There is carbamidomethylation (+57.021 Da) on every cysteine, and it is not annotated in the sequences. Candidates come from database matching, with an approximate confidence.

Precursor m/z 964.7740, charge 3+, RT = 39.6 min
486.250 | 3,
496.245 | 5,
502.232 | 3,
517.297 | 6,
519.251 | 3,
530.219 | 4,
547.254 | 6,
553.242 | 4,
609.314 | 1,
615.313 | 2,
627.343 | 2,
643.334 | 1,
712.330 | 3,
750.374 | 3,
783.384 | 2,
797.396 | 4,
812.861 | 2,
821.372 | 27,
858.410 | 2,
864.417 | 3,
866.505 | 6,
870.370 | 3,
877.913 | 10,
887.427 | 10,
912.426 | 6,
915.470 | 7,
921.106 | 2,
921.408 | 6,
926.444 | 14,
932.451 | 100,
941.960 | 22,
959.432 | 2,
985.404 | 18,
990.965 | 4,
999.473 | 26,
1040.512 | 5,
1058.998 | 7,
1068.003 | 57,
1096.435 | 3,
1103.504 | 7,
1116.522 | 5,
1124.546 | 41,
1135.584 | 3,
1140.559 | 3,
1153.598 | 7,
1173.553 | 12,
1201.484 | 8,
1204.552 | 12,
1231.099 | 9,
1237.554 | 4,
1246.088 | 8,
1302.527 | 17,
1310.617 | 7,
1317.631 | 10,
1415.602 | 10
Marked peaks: 530.219 = b5-NH3, 547.254 = b5, 553.242 = y8++, 797.396 = b7, 821.372 = y13-H3PO4++, 870.370 = y13++, 877.913 = y14-H3PO4++, 912.426 = b8, 941.960 = y15-H3PO4++, 990.965 = y15++, 999.473 = y16-H3PO4++, 1040.512 = b9, 1068.003 = y17-H3PO4++, 1103.504 = b19-H3PO4++, 1124.546 = y18-H3PO4++, 1135.584 = b10-H2O, 1153.598 = b10, 1173.553 = y18++, 1231.099 = y20-H3PO4++, 1246.088 = b21-H3PO4++, 1310.617 = b22-H3PO4++
Putative peptide: GFENVIHDKLPLQES(+79.97)EEEEREER
Confidence in the match: 99%
PTMs: phosphorylation on S15
Monoisotopic mass: 2891.2975 Da
Precursor error: +0.9 ppm
Backbone bonds with an ion: 6 of 22
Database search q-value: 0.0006
Source protein: Nuclear autoantigen Sp-100 (SP100, P23497)
Protein positions: 143-165
Protein's organism: Homo sapiens
Residues whose order the peaks leave open: G1-V5, I6-H7, P11-S15, E16-R23

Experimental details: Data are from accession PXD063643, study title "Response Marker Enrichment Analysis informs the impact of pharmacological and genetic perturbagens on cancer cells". The sample originates from Homo sapiens. Sample details: strain: P31/FUJ; material: acute myeloid leukaemia cell line cells; health: acute myeloid leukaemia; treatment: cytarabine; dose: 2 µM; time: 24 h; extract: phosphopeptide enrichment (TiO2). The digestion used trypsin. Instrument: Q Exactive.